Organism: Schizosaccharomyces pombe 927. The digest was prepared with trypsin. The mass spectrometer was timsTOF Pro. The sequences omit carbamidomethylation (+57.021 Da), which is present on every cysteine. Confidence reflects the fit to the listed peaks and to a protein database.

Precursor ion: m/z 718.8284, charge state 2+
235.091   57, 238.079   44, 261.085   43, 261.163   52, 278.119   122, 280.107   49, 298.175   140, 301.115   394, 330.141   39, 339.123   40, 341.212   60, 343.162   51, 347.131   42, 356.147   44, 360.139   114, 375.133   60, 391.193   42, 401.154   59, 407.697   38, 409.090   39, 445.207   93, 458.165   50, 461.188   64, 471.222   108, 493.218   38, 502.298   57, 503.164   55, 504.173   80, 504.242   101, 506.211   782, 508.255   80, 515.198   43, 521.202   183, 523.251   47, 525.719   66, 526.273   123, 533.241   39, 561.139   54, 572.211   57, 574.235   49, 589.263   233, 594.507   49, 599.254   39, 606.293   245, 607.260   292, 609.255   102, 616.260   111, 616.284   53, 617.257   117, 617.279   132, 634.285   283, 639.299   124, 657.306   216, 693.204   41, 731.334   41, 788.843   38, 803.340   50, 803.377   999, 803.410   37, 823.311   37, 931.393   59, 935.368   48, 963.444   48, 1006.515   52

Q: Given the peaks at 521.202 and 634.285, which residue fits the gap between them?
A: A gap of 113.083 fits leucine or isoleucine (L/I), residue mass 113.084.

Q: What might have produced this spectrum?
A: GDQYGLPVTPMMQ 0.99

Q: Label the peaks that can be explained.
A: y2 (278.119); y4 (506.211); y5 (607.260); y7 (803.377); b3 (301.115); b5 (521.202); b6 (634.285); b7 (731.334); b5-NH3 (504.173); b6-H2O (616.284); b6-NH3 (617.257); a6 (606.293); internal PVT (298.175); internal PMM (360.139); internal TPMM (461.188); internal PVTPM (526.273)